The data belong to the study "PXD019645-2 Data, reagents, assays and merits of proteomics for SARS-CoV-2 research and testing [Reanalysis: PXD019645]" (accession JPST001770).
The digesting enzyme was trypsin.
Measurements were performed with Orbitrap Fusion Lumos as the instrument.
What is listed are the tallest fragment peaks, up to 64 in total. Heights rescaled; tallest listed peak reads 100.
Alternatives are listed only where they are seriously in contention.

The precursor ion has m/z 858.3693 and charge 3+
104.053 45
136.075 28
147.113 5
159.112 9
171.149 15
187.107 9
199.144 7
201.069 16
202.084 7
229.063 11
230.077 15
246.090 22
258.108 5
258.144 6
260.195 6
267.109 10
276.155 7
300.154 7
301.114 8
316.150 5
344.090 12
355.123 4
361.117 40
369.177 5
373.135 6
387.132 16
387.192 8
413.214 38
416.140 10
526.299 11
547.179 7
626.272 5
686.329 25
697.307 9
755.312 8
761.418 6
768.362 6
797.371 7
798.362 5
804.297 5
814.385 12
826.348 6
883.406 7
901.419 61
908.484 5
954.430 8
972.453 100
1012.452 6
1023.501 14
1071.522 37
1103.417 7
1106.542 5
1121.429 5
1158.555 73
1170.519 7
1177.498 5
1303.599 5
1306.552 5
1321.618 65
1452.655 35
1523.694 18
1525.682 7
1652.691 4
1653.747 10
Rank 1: MNDADSTSVEAMYSVASQC[Carbamidomethyl]LHEK
Estimated probability: 99%
Modifications: carbamidomethylation on C19; Theoretical neutral mass: 2572.0880 Da; Error: -0.7 ppm; Explained intensity: 77%; Cleavages seen: 16 of 22; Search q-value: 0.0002; Neutral mass: 2572.086 Da; Order taken from the database: M1-N2, A4-D5, S6-E10
Peak identities:
- 972.453: y8
- 1158.555: y10
- 1321.618: y11
- 901.419: y7
- 104.053: imm M
- 361.117: b3
- 413.214: y3
- 1071.522: y9
- 1452.655: y12
- 136.075: imm Y
- 686.329: y5
- 246.090: b2
- 1523.694: y13
- 230.077: int. ND
- 344.090: b3-NH3
- 814.385: y6
- 229.063: b2-NH3
- 526.299: y4
- 267.109: int. HE
- 416.140: int. NDAD
- 187.107: int. SV
- 159.112: int. SV-CO
- 301.114: int. NDA
- 202.084: int. ND-CO
- 883.406: y7-H2O
- 276.155: y2
- 547.179: b5
- 300.154: int. VEA
- 258.144: y2-H2O
- 1303.599: y11-H2O
- 147.113: y1
- 316.150: int. SVE
- 1121.429: b11